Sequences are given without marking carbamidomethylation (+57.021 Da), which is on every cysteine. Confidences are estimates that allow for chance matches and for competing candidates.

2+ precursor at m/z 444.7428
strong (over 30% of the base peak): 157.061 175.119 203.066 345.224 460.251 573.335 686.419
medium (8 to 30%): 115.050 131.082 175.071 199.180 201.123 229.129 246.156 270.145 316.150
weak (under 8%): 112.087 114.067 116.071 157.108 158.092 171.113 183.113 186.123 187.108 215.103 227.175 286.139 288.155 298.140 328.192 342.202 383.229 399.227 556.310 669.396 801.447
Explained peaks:
175.12 → y1 +R
246.16 → y2 +A
345.22 → y3 +V
460.25 → y4 +D
573.34 → y5 +L
686.42 → y6 +L
801.45 → y7 +D
203.07 → b2 +SD
316.15 → b3 +L
157.11 → y1-H2O
158.09 → y1-NH3
229.13 → y2-NH3
556.31 → y5-NH3
669.40 → y6-NH3
298.14 → b3-H2O
175.07 → a2
288.16 → a3
171.11 → internal-VA
187.11 → internal-DV-CO
199.18 → internal-LL-CO
215.10 → internal-DV
227.18 → internal-LL
286.14 → internal-DVA
342.20 → internal-DLL
399.23 → internal-LDVA
112.09 → imm R-NH3
Proposed peptide: SDLLDVAR, very high, 99%
Calculated mass: 887.4712 Da
Matched intensity: 84%
Bond coverage: 7 of 7
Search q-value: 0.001
Organism: Spodoptera frugiperda

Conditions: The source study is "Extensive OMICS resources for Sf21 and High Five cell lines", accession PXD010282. The study's record names Spodoptera frugiperda and Trichoplusia ni. Sample conditions: strain: Sf21; material: cells; extract: tryptic peptides, high pH reversed-phase prefractionated; method: MaxQuant Andromeda peak list, HCD FTMS. Digestion was done with trypsin. Processing: isotope clusters collapsed and converted to charge 1; other peaks left as measured.